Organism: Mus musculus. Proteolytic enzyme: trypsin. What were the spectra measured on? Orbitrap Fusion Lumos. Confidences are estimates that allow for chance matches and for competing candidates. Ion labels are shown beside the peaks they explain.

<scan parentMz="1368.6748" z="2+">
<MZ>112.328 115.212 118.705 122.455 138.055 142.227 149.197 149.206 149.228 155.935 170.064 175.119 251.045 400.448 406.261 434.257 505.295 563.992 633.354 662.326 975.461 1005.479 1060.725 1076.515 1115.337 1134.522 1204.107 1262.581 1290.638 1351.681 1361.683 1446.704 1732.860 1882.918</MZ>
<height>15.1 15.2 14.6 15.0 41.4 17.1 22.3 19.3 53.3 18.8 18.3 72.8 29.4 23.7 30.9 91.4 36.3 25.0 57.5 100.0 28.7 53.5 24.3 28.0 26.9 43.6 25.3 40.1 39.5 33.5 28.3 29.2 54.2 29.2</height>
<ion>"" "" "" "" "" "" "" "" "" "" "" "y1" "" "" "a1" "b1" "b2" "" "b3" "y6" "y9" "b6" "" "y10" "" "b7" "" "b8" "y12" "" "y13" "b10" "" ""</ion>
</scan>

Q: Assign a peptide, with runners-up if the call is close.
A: [TMTpro]-EAQQEDEQLATLTGQQPGAFDR [99%]